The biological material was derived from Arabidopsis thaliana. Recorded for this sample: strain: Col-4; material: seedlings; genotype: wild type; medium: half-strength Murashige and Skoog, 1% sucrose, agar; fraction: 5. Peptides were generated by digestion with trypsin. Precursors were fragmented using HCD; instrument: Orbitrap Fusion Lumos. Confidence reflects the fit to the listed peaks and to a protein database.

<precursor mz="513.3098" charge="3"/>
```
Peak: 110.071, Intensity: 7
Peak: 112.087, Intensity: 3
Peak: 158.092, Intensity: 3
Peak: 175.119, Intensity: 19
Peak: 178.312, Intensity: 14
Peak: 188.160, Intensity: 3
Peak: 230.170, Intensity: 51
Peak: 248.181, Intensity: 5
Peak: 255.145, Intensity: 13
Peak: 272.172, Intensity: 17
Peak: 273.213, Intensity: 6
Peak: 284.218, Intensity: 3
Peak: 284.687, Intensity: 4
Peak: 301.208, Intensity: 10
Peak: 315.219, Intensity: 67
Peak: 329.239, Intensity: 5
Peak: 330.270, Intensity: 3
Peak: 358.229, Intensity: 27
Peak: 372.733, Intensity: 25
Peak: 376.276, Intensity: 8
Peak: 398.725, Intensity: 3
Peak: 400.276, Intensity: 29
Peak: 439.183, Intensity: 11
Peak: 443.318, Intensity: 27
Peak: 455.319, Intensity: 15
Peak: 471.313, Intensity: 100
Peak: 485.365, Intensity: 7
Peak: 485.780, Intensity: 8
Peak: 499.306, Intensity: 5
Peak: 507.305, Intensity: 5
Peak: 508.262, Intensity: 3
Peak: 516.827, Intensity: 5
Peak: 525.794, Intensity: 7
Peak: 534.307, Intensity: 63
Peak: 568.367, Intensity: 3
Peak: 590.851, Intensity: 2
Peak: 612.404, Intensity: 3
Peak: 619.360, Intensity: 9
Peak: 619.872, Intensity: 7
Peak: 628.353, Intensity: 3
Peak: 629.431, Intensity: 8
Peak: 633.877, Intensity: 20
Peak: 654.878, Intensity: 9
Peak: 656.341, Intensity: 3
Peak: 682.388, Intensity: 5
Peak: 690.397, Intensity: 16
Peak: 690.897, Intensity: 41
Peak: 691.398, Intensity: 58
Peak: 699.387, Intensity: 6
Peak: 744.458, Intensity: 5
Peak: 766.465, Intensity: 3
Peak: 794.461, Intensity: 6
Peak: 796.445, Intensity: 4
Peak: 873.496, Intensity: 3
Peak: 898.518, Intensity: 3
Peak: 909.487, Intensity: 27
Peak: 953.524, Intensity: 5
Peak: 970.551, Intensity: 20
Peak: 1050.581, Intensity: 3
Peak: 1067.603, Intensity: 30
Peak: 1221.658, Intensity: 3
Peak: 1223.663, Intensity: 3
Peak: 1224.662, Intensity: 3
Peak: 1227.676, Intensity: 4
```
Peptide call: (+229.16)-AGLPPEDK(+229.16)PR
Est. probability: 99%
Chemical formula: C63[13C]8H118N16[15N]2O19; Monoisotopic mass: 1536.9030 Da; Backbone bonds with an ion: 9 of 9; Cleavage: one end was not made by the enzyme
Ion assignments:
```
Peak: 110.071, Intensity: 7 (none)
Peak: 112.087, Intensity: 3 (R-NH3 immonium)
Peak: 158.092, Intensity: 3 (y1-NH3)
Peak: 175.119, Intensity: 19 (y1)
Peak: 178.312, Intensity: 14 (none)
Peak: 188.160, Intensity: 3 (none)
Peak: 230.170, Intensity: 51 (tag ion)
Peak: 248.181, Intensity: 5 (none)
Peak: 255.145, Intensity: 13 (y2-NH3)
Peak: 272.172, Intensity: 17 (y2)
Peak: 273.213, Intensity: 6 (a1)
Peak: 284.218, Intensity: 3 (none)
Peak: 284.687, Intensity: 4 (none)
Peak: 301.208, Intensity: 10 (b1)
Peak: 315.219, Intensity: 67 (y3^2+)
Peak: 329.239, Intensity: 5 (none)
Peak: 330.270, Intensity: 3 (none)
Peak: 358.229, Intensity: 27 (b2)
Peak: 372.733, Intensity: 25 (y4^2+)
Peak: 376.276, Intensity: 8 (none)
Peak: 398.725, Intensity: 3 (none)
Peak: 400.276, Intensity: 29 (none)
Peak: 439.183, Intensity: 11 (int(PPED))
Peak: 443.318, Intensity: 27 (a3)
Peak: 455.319, Intensity: 15 (int(K(+229.16)P))
Peak: 471.313, Intensity: 100 (b3)
Peak: 485.365, Intensity: 7 (none)
Peak: 485.780, Intensity: 8 (y6^2+)
Peak: 499.306, Intensity: 5 (none)
Peak: 507.305, Intensity: 5 (precursor-H2O^3+)
Peak: 508.262, Intensity: 3 (none)
Peak: 516.827, Intensity: 5 (none)
Peak: 525.794, Intensity: 7 (y7-NH3^2+)
Peak: 534.307, Intensity: 63 (y7^2+)
Peak: 568.367, Intensity: 3 (b4)
Peak: 590.851, Intensity: 2 (y8^2+)
Peak: 612.404, Intensity: 3 (y3-NH3)
Peak: 619.360, Intensity: 9 (y9^2+)
Peak: 619.872, Intensity: 7 (none)
Peak: 628.353, Intensity: 3 (none)
Peak: 629.431, Intensity: 8 (y3)
Peak: 633.877, Intensity: 20 (b8^2+)
Peak: 654.878, Intensity: 9 (none)
Peak: 656.341, Intensity: 3 (none)
Peak: 682.388, Intensity: 5 (none)
Peak: 690.397, Intensity: 16 (none)
Peak: 690.897, Intensity: 41 (none)
Peak: 691.398, Intensity: 58 (none)
Peak: 699.387, Intensity: 6 (int(PEDK(+229.16)))
Peak: 744.458, Intensity: 5 (y4)
Peak: 766.465, Intensity: 3 (a6)
Peak: 794.461, Intensity: 6 (b6)
Peak: 796.445, Intensity: 4 (int(PPEDK(+229.16)))
Peak: 873.496, Intensity: 3 (y5)
Peak: 898.518, Intensity: 3 (none)
Peak: 909.487, Intensity: 27 (b7)
Peak: 953.524, Intensity: 5 (y6-NH3)
Peak: 970.551, Intensity: 20 (y6)
Peak: 1050.581, Intensity: 3 (y7-NH3)
Peak: 1067.603, Intensity: 30 (y7)
Peak: 1221.658, Intensity: 3 (none)
Peak: 1223.663, Intensity: 3 (none)
Peak: 1224.662, Intensity: 3 (none)
Peak: 1227.676, Intensity: 4 (none)
```